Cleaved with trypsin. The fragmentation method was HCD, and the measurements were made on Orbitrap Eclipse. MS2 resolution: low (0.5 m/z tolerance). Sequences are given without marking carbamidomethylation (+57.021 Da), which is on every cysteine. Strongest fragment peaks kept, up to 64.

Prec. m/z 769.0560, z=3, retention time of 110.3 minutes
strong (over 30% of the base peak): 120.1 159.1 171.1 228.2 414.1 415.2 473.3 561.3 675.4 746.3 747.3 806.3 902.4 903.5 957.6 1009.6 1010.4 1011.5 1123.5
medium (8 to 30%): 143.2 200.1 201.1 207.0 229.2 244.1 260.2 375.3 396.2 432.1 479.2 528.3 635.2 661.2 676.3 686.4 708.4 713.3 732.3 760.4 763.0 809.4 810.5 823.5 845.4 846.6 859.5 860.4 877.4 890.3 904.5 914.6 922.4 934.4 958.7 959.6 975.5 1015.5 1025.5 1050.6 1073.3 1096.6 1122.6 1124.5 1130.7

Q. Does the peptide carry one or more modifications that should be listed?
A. Negative.

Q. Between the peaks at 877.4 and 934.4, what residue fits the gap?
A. The match is glycine (G): gap 57.0, residue mass 57.0.

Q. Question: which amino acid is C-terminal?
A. That is lysine (K).

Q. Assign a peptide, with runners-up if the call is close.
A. AVAGASAMFAGLQDLGVANGEDLK
Chance of being right: 0.99

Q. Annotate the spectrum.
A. y2 = 260.2; y3 = 375.3; y5 = 561.3; y6 = 675.4; y7 = 746.3; y8 = 845.4; y9 = 902.4; y10 = 1015.5; y13(2+) = 686.4; b2 = 171.1; b7 = 528.3; b9 = 806.3; b10 = 877.4; b11 = 934.4; b10-H2O = 859.5; a2 = 143.2; p-H2O(3+) = 763.0; imm. F = 120.1

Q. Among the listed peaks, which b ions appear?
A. b2, b7, b9, b10 and b11.

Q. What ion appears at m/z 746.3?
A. For m/z 746.3, the assignment is y7: the last 7 residues (ANGEDLK), charge 1+.

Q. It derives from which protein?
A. Isoform 2 of Negative elongation factor B (NELFB, Q8WX92-2), residues 42 to 65.

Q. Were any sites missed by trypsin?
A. None.